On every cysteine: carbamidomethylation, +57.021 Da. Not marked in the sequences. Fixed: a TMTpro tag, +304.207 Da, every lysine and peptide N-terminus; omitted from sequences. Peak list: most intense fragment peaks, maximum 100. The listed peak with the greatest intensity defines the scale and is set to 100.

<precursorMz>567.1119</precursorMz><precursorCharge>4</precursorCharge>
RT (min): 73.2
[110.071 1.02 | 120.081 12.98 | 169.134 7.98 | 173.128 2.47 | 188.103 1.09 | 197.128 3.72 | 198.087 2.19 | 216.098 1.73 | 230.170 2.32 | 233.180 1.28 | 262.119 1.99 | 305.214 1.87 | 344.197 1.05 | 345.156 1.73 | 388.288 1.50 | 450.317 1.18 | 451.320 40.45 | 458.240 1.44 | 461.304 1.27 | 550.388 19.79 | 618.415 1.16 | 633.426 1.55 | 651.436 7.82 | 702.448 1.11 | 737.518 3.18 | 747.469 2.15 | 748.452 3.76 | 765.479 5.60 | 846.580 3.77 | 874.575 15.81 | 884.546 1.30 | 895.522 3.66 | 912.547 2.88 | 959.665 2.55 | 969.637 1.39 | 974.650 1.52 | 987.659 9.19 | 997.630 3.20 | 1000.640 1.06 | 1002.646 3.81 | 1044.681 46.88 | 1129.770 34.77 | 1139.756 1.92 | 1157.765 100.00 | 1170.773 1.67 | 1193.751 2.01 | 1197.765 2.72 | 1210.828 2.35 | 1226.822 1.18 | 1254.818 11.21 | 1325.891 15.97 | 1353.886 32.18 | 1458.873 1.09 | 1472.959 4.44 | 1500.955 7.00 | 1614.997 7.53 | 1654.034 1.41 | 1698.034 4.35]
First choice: KHLGLPVFNTVK, probability 99%
Modified residues: only the fixed ones | Molecular formula: C88[13C]21H180N20[15N]6O24 | Monoisotopic mass: 2264.4190 Da | Precursor mass error: -0.2 ppm | Share of listed intensity explained: 92% | Bonds covered: 11 of 11 | From protein: Succinate--CoA ligase [ADP/GDP-forming] subunit alpha, mitochondrial (Suclg1, P13086) | Taxon: Rattus norvegicus | Precursor neutral mass: 2264.418 Da | Residues whose order the peaks leave open: none
Identified fragments: immonium H = 110.071; immonium F = 120.081; internal PV-CO = 169.134; internal NT-CO = 188.103; internal PV = 197.128; internal NT-H2O = 198.087; internal NT = 216.098; internal FN = 262.119; cleaved tag = 305.214; internal PVF = 344.197; y1 = 451.320; internal PVFN = 458.240; y2 = 550.388; y3-H2O = 633.426; y3 = 651.436; b1 = 737.518; y4-H2O = 747.469; y4-NH3 = 748.452; y4 = 765.479; a2 = 846.580; b2 = 874.575; y5-NH3 = 895.522; y5 = 912.547; a3 = 959.665; b3 = 987.659; b4 = 1044.681; a5 = 1129.770; b5-H2O = 1139.756; b5 = 1157.765; a6 = 1226.822; b6 = 1254.818; a7 = 1325.891; b7 = 1353.886; a8 = 1472.959; b8 = 1500.955; b9 = 1614.997; b10-H2O = 1698.034

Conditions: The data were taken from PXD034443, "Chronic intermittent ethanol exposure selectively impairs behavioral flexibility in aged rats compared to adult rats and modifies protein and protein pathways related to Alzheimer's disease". Sample organism: Rattus norvegicus. Experimental condition: material: hippocampus; time: young adult (8 weeks old at start); tmt mix: ethanol gavage and water gavage rats; fraction: 4. Proteolysis was carried out with trypsin. Instrument used: Q Exactive HF.